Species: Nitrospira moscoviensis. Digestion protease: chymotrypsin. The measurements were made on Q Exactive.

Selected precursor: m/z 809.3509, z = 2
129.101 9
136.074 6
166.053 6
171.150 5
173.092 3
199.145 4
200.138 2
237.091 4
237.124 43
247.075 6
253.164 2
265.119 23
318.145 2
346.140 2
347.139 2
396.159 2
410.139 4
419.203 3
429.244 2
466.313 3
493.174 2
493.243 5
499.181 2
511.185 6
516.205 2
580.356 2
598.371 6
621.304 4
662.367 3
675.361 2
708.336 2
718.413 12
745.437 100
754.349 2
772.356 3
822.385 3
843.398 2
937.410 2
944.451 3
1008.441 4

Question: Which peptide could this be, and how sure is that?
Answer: TYMDVADNSGAKQAM[+15.9949]
Probability correct: 99%

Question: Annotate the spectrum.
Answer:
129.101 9 ?
136.074 6 Y immonium
166.053 6 y1
171.150 5 ?
173.092 3 y2-CH4SO
199.145 4 ?
200.138 2 ?
237.091 4 y2
237.124 43 a2
247.075 6 ?
253.164 2 ?
265.119 23 b2
318.145 2 ?
346.140 2 ?
347.139 2 y3-H2O
396.159 2 b3
410.139 4 internal YMD
419.203 3 ?
429.244 2 y4-CH4SO
466.313 3 ?
493.174 2 b4-H2O
493.243 5 y4
499.181 2 ?
511.185 6 b4
516.205 2 ?
580.356 2 ?
598.371 6 ?
621.304 4 y6
662.367 3 ?
675.361 2 ?
708.336 2 y7
718.413 12 ?
745.437 100 ?
754.349 2 ?
772.356 3 ?
822.385 3 y8
843.398 2 ?
937.410 2 y9
944.451 3 y10-CH4SO
1008.441 4 y10

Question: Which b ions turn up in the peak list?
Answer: b2, b3 and b4.

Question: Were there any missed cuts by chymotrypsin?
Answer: 1, namely after Y2.